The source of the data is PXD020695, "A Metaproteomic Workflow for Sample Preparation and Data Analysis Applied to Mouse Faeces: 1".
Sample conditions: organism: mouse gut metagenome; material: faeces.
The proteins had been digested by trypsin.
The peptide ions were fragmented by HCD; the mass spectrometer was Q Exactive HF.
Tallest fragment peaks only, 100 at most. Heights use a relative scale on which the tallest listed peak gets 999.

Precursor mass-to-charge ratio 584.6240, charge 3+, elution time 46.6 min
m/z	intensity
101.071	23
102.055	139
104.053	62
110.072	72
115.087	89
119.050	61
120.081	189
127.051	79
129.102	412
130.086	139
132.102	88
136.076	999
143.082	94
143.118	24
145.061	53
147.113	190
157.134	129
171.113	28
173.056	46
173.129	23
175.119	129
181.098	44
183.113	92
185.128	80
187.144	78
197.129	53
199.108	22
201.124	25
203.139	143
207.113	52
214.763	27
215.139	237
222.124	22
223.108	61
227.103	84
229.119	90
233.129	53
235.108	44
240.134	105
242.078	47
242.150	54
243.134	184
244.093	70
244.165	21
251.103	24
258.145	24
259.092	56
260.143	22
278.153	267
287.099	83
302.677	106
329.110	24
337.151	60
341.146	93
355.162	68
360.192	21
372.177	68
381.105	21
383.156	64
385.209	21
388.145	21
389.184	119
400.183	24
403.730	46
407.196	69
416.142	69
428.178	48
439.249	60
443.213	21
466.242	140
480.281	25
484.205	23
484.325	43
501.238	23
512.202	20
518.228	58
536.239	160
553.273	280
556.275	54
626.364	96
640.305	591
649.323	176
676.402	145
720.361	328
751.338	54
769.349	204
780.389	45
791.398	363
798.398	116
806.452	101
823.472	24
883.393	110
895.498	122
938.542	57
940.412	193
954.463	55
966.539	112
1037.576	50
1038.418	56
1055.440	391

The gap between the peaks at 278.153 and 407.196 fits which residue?
The spacing comes out at 129.043. That corresponds to glutamate (E), residue mass 129.043.

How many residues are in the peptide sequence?
It has 15 residues.

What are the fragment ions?
- y1+ +K, 147.113
- y2+ +M, 278.153
- y3+ +E, 407.196
- y4+ +E, 536.239
- y5+ +L, 649.323
- y6+ +A, 720.361
- y7+ +A, 791.398
- y8+ +Y, 954.463
- b2+ +IE, 243.134
- b7+, 798.398
- y1-H2O+, 129.102
- y1-NH3+, 130.086
- y2-H2O+, 260.143
- y3-H2O+, 389.184
- y4-H2O+, 518.228
- b7-H2O+, 780.389
- a2+, 215.139
- PEN internal, 341.146
- LEE internal, 372.177
- AALE internal, 385.209
- PENS internal, 428.178
- ALEE internal, 443.213
- imm(E), 102.055
- imm(M), 104.053
- imm(Y), 136.076

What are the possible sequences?
IEKPENSYAALEEMK
Estimated confidence: 0.99
Also possible: -

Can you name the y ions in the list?
y1, y2, y3, y4, y5, y6, y7 and y8.

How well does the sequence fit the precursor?
Using the theoretical m/z of 584.6222, one obtains an error of +3.1 ppm.

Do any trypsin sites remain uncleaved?
There are none.